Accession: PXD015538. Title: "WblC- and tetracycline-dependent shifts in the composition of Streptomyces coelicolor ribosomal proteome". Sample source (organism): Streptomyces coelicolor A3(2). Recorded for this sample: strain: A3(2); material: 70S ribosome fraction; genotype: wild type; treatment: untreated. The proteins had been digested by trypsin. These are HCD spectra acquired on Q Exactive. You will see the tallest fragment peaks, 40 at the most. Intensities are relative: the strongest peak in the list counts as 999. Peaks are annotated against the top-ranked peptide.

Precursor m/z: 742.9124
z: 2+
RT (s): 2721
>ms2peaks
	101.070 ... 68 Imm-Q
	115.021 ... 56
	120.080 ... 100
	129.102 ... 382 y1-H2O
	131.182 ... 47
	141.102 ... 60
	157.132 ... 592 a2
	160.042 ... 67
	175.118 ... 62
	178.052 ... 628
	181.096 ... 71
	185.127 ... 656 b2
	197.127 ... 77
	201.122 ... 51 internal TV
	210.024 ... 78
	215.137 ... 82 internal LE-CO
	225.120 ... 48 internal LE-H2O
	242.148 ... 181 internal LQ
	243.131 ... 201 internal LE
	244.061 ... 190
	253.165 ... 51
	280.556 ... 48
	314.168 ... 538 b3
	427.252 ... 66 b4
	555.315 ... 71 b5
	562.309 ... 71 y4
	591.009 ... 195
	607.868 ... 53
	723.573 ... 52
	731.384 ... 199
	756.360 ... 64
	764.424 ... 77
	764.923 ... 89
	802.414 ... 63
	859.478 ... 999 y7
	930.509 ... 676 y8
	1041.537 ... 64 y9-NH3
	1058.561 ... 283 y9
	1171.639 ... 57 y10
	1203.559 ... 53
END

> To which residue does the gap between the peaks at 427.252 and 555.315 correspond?
Spacing 128.063 -> glutamine (Q), residue mass 128.059.

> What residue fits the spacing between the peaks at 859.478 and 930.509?
That is a gap of 71.031, so it matches alanine (A) (residue mass 71.037).

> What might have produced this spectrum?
{"ALELQAPTVMQRK": "near certain"}